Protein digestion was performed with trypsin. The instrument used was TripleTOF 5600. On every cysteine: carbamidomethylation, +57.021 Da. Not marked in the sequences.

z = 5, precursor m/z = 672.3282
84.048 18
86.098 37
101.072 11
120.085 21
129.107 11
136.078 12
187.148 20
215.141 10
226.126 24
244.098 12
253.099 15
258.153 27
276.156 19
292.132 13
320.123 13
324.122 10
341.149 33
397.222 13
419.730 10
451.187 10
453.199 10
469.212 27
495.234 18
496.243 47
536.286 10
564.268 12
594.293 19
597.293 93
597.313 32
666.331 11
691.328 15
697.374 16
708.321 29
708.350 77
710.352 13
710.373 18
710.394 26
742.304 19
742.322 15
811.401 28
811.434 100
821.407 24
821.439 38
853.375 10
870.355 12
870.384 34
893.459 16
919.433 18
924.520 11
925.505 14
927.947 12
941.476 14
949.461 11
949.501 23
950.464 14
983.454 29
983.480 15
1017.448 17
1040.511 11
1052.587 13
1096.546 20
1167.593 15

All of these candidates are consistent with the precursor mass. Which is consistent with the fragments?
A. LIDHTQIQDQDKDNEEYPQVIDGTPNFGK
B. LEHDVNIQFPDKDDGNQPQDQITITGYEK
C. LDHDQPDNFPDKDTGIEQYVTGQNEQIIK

Choice B, LEHDVNIQFPDKDDGNQPQDQITITGYEK. Matched b and y ions per candidate: 2 for A, 14 for B and 1 for C.

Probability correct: 99%
Assigned peaks: 276.156 = y2, 496.243 = y4, 597.293 = y5, 710.373 = y6, 811.434 = y7, 924.520 = y8, 1167.593 = y10, 594.293 = b5, 708.321 = b6, 821.407 = b7, 949.461 = b8, 1096.546 = b9, 919.433 = b16++, 983.454 = b17++, 710.352 = b12-NH3++, 215.141 = a2, 341.149 = internal PQD, 451.187 = internal TGYE, 86.098 = immonium L/I, 101.072 = immonium Q, 136.078 = immonium Y